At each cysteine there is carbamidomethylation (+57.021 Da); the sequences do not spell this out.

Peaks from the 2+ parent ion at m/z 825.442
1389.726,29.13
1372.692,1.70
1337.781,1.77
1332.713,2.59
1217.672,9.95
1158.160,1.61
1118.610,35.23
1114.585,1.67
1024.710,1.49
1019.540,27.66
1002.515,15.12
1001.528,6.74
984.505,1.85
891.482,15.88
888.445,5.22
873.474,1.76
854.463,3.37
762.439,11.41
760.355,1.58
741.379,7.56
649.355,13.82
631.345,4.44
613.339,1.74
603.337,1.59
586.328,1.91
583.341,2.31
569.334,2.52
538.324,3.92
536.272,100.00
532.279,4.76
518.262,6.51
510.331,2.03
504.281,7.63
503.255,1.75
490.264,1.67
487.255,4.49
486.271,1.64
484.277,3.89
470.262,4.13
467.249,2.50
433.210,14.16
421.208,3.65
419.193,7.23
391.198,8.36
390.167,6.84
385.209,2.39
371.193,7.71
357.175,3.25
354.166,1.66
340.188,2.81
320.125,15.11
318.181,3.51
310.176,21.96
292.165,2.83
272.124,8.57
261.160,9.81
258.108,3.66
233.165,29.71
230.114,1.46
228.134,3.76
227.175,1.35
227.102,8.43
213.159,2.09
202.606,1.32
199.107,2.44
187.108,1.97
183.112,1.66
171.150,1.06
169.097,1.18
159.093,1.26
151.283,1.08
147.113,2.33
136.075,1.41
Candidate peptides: {"LFGDVVQELLPEYK": "99%"}
PTMs: none; Formula: C78H120N16O23; Backbone bonds with an ion: 11 of 13; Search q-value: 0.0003; Taxon: Mus musculus; Precursor neutral mass: 1648.869 Da
Assignments: 136.075 (Imm-Y), 147.113 (y1), 199.107 (PE-28 internal), 227.102 (PE internal), 227.175 (LL internal), 228.134 (VQ internal), 230.114 (QE-28 internal), 233.165 (a2), 258.108 (QE internal), 261.160 (b2), 272.124 (GDV internal), 292.165 (y2-18), 310.176 (y2), 318.181 (b3), 320.125 (FGD internal), 340.188 (LPE internal), 357.175 (VQE internal), 371.193 (QEL internal), 390.167 (PEY internal), 419.193 (FGDV internal), 421.208 (y3-18), 433.210 (b4), 470.262 (VQEL internal), 484.277 (QELL internal), 504.281 (a5), 518.262 (y4-18), 532.279 (b5), 536.272 (y4), 613.339 (b6-18), 631.345 (b6), 649.355 (y5), 762.439 (y6), 873.474 (y7-18), 888.445 (b8), 891.482 (y7), 984.505 (b9-17), 1001.528 (b9), 1002.515 (y8-17), 1019.540 (y8), 1118.610 (y9), 1217.672 (y10), 1332.713 (y11), 1372.692 (y12-17), 1389.726 (y12)

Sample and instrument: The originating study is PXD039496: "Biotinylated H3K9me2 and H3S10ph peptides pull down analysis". The sample was prepared from Mus musculus. Conditions of this sample: strain: EGFP-SSC cell line; material: spermatogonial stem cell lysate; time: 48 h differentiation co-culture; extract: biotin-streptavidin peptide pull-down, on-bead digest. Peptides were generated by digestion with trypsin. MS used: Orbitrap Fusion Lumos. Fragment m/z values are singly charged equivalents where a charge could be assigned, and as recorded otherwise.